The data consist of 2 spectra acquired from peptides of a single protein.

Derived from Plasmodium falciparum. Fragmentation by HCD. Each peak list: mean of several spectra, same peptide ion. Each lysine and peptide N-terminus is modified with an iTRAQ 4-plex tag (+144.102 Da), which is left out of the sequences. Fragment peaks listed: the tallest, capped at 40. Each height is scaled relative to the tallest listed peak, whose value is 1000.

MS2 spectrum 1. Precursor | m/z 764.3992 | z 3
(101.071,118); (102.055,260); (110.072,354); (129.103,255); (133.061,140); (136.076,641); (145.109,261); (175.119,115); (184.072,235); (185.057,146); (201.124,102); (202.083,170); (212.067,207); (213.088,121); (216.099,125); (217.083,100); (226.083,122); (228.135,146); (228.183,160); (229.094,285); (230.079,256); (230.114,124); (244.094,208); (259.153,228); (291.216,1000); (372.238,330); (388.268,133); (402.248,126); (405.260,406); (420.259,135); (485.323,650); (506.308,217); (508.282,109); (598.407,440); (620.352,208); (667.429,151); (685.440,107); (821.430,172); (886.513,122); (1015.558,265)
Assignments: y1 = 291.216; y2 = 405.260; y3 = 506.308; y4 = 620.352; y6 = 821.430; b1 = 259.153; b2 = 372.238; b3 = 485.323; b4 = 598.407; b5 = 685.440; b7 = 886.513; b8 = 1015.558; b5-18 = 667.429; int. SN-18 = 184.072; int. LS = 201.124; int. SN = 202.083; int. NT = 216.099; int. NE-18 = 226.083; int. IN = 228.135; int. NN = 229.094; int. NE = 244.094; E immonium = 102.055; tag ion = 145.109
Suggested sequence: NILLSSNEINNNSNNTNK
Confidence in the match: 99%

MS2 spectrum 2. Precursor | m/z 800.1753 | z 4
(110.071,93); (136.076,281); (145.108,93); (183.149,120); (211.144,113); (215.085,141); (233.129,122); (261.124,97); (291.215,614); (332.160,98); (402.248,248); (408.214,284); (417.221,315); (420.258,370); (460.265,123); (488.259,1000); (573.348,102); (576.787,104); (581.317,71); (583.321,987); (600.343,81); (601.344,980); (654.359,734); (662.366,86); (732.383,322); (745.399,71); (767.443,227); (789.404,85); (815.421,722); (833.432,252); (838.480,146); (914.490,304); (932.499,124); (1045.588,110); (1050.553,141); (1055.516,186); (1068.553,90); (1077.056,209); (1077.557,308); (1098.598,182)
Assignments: y1 = 291.215; y2 = 420.258; y3 = 583.321; y4 = 654.359; y5 = 767.443; y6 = 838.480; y8 = 1098.598; y17(2+) = 1077.056; b3 = 417.221; b4 = 488.259; b5 = 601.344; b6 = 732.383; b7 = 833.432; b8 = 932.499; b9 = 1045.588; b18(2+) = 1050.553; y2-18 = 402.248; y17-17(2+) = 1068.553; b7-18 = 815.421; b8-18 = 914.490; a4 = 460.265; a5 = 573.348; int. IP-28 = 183.149; int. IP = 211.144; int. PY-28 = 233.129; int. PY = 261.124; int. MTV = 332.160; int. PLLNSH = 662.366; H immonium = 110.071; Y immonium = 136.076; tag ion = 145.108; y17(2+)+i = 1077.557
Suggested sequence: SANAIMTVIPLLNSHTYEPYALAYEK
Confidence in the match: 99%

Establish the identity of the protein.
Niemann-Pick type C1-related protein (NCR1, Q8I266).

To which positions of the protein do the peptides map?
SANAIMTVIPLLNSHTYEPYALAYEK (419-444), NILLSSNEINNNSNNTNK (992-1009).

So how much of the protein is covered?
Coverage = 44/1470 residues = 3%.